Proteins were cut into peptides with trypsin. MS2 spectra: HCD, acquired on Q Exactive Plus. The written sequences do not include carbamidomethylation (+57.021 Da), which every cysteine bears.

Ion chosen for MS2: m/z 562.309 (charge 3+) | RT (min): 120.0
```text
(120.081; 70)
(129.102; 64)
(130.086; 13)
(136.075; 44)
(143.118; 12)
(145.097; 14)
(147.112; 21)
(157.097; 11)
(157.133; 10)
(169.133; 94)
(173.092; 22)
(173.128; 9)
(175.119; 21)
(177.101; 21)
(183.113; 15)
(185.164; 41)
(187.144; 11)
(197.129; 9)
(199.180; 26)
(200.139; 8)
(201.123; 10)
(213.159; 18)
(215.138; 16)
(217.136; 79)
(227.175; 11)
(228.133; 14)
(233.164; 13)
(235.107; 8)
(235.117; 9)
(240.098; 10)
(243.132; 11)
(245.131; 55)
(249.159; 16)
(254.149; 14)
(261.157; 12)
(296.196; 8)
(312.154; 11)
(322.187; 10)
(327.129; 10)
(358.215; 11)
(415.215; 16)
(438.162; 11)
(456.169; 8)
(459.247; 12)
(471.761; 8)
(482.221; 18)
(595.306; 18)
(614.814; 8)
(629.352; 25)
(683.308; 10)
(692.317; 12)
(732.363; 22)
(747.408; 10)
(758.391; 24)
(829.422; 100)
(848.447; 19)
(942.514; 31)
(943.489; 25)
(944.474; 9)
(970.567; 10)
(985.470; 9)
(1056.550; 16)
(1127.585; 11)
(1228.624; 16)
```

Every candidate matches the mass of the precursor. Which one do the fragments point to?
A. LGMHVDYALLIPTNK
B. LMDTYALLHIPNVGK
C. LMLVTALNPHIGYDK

It is C, LMLVTALNPHIGYDK.

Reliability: high, 98%
Fragment assignments:
y1	147.112
y4	482.221
y5	595.306
y6	732.363
y7	829.422
y7^2+	415.215
y9	1056.550
y10	1127.585
y11	1228.624
y11^2+	614.814
b2	245.131
b3	358.215
y1-18	129.102
y1-17	130.086
a2	217.136
internal PHIGYD	683.308
Imm-Y	136.075